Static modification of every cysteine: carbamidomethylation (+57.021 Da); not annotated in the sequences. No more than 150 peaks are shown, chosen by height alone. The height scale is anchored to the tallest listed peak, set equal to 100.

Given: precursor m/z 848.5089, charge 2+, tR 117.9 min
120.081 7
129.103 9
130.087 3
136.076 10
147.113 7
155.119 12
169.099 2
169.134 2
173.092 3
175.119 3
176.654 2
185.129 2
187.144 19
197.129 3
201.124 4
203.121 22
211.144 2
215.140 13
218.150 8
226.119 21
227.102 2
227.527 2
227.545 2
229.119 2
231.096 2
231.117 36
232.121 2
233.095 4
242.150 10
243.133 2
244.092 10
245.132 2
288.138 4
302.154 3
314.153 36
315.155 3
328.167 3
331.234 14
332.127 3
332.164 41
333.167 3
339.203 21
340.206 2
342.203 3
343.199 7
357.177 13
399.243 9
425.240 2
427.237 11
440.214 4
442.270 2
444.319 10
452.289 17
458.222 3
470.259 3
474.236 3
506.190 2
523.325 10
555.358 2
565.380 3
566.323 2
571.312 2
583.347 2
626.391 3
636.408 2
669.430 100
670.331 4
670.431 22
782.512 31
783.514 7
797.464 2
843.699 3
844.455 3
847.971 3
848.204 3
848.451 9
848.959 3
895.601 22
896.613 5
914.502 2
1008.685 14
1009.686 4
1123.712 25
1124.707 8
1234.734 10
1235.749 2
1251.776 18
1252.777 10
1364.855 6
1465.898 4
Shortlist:
1) VMTIQDLLLPQILAK 0.99
Chemical formula: C78H138N18O21S
Calculated mass: 1695.0005 Da
Precursor neutral mass: 1695.003 Da
Residues the ladder does not order: V1-M2, P10-Q11
Peak assignments:
m/z 129.103: y1-H2O
m/z 130.087: y1-NH3
m/z 147.113: y1
m/z 185.129: int(LA)
m/z 187.144: int(TI-CO)
m/z 197.129: int(TI-H2O)
m/z 201.124: y2-NH3
m/z 203.121: a2
m/z 211.144: int(LP)
m/z 215.140: int(TI)
m/z 218.150: y2
m/z 226.119: int(PQ)
m/z 229.119: int(DL)
m/z 231.117: b2
m/z 232.121: b2 M+1
m/z 233.095: int(MT)
m/z 242.150: int(IQ)
m/z 244.092: int(QD)
m/z 314.153: b3-H2O
m/z 315.155: b3-H2O M+1
m/z 331.234: y3
m/z 332.164: b3
m/z 333.167: b3 M+1
m/z 339.203: int(LPQ)
m/z 340.206: int(LPQ) M+1
m/z 342.203: int(DLL)
m/z 343.199: int(TIQ)
m/z 357.177: int(IQD)
m/z 427.237: b4-H2O
m/z 444.319: y4
m/z 452.289: int(LLPQ)
m/z 458.222: int(TIQD)
m/z 470.259: int(IQDL)
m/z 474.236: int(MTIQ)
m/z 523.325: int(PQILA)
m/z 626.391: y11^2+
m/z 669.430: y6
m/z 670.331: b6-H2O
m/z 670.431: y6 M+1
m/z 782.512: y7
m/z 783.514: y7 M+1
m/z 895.601: y8
m/z 914.502: b8
m/z 1008.685: y9
m/z 1009.686: y9 M+1
m/z 1123.712: y10
m/z 1124.707: y10 M+1
m/z 1234.734: y11-NH3
m/z 1251.776: y11
m/z 1252.777: y11 M+1
m/z 1364.855: y12
m/z 1465.898: y13

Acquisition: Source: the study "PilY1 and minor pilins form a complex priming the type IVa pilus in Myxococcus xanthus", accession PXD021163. The origin of the sample is Myxococcus xanthus DK 1622. Experimental condition: strain: DK1622 derivative. Digestion protease: trypsin. Tandem mass spectra were obtained on Q Exactive.